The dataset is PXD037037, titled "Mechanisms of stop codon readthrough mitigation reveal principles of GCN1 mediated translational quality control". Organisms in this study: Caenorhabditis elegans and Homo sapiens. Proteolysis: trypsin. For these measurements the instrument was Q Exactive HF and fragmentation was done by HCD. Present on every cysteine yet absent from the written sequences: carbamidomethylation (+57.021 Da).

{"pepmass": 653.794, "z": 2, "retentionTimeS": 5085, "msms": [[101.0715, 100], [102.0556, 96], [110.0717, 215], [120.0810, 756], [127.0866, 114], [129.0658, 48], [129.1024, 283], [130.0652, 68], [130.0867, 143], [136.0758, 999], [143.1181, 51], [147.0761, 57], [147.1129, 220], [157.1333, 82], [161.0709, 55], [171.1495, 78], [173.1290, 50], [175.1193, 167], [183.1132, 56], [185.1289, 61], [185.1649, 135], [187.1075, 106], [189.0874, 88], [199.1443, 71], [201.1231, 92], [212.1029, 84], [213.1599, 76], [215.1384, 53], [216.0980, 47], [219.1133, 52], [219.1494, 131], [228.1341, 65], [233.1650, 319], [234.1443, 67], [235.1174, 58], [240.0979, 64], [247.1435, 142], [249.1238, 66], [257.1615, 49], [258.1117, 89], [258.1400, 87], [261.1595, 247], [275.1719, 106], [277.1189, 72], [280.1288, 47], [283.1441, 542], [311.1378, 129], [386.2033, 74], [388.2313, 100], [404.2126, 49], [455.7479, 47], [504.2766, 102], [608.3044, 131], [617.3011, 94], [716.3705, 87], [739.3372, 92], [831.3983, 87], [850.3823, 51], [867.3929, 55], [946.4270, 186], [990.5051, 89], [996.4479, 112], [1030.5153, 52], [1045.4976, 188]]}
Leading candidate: YFEQMGFEQK, probability 99%
Modified residues: none
Calculated monoisotopic mass: 1305.5700 Da
Share of listed intensity explained: 50%
Bonds covered: 7 of 9
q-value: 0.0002
Protein: SKN-1 Dependent Zygotic transcript (sdz-27, Q93932)
Residues: 41-50
Taxon: Caenorhabditis elegans
Peaks accounted for: [(147.1129, "y1+"), (275.1719, "y2+"), (404.2126, "y3+"), (608.3044, "y5+"), (739.3372, "y6+"), (867.3929, "y7+"), (996.4479, "y8+"), (311.1378, "b2+"), (129.1024, "y1-H2O+"), (130.0867, "y1-NH3+"), (257.1615, "y2-H2O+"), (258.1400, "y2-NH3+"), (386.2033, "y3-H2O+"), (850.3823, "y7-NH3+"), (283.1441, "a2+"), (249.1238, "internal-FE-CO"), (277.1189, "internal-FE"), (101.0715, "Q immonium"), (102.0556, "E immonium"), (120.0810, "F immonium"), (136.0758, "Y immonium")]